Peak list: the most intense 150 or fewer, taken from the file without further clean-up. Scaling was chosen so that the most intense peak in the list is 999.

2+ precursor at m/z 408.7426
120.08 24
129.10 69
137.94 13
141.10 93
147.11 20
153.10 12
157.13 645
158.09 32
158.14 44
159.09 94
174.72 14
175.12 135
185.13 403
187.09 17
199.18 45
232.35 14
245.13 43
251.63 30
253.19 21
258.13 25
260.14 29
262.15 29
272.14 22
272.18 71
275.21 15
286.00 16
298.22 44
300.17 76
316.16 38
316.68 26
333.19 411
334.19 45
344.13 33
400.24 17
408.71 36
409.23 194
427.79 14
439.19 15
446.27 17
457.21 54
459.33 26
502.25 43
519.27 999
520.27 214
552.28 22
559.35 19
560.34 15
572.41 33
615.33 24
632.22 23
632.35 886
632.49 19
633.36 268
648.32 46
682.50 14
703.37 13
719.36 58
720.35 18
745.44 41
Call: ALLWASR
Reliability: very high, 99%
Alternative assignments: none close
Molecular formula: C38H61N11O9
Calculated monoisotopic mass: 815.4654 Da
Precursor mass error: +6.5 ppm
Source protein: Histidine kinase (C3Y92_19755, A0A4V0YRC8)
Observed mass: 815.471 Da
Stretches of unproven order: none
Peaks accounted for: 175.12 y1 +R | 262.15 y2 +S | 333.19 y3 +A | 519.27 y4 +W | 260.14 y4^2+ | 632.35 y5 +L | 316.68 y5^2+ | 745.44 y6 +L | 185.13 b2 +AL | 298.22 b3 +L | 158.09 y1-NH3 | 245.13 y2-NH3 | 316.16 y3-NH3 | 502.25 y4-NH3 | 251.63 y4-NH3^2+ | 615.33 y5-NH3 | 157.13 a2 | 258.13 int. WA | 272.18 int. LW-CO | 300.17 int. LW | 159.09 imm(W) | 158.14 a2 M+1 | 334.19 y3 M+1 | 520.27 y4 M+1 | 633.36 y5 M+1

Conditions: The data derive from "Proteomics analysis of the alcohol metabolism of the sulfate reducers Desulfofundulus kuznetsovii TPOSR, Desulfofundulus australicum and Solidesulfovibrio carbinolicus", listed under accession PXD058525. Proteins were digested with trypsin. Acquisition details: instrument Orbitrap Exploris 480, fragmentation HCD.